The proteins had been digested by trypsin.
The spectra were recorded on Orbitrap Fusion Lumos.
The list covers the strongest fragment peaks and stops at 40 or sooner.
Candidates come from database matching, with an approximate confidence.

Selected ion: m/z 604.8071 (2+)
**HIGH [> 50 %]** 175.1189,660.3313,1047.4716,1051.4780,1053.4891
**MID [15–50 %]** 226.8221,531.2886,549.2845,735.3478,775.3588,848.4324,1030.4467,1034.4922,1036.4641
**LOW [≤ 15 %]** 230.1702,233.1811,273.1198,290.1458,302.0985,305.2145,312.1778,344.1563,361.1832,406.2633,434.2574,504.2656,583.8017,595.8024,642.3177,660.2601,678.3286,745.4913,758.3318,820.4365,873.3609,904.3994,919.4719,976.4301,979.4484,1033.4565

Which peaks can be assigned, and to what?
175.1189 = y1; 290.1458 = y2; 361.1832 = y3; 531.2886 = y5; 660.3313 = y6; 775.3588 = y7; 434.2574 = b1; 549.2845 = b2; 678.3286 = b3; 735.3478 = b4; 848.4324 = b5; 919.4719 = b6; 1034.4922 = b7; 273.1198 = y2-NH3; 344.1563 = y3-NH3; 642.3177 = y6-H2O; 758.3318 = y7-NH3; 406.2633 = a1; 820.4365 = a5; 595.8024 = prec-H2O^2+; 302.0985 = int DEG; 305.2145 = intact tag

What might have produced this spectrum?
#1 (+304.21)-EDEGLADR, 99%

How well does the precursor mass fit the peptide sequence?
theoretical_mz=604.8075; error=-0.7 ppm.

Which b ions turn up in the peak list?
b1, b2, b3, b4, b5, b6 and b7.

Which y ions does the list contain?
y1, y2, y3, y5, y6 and y7.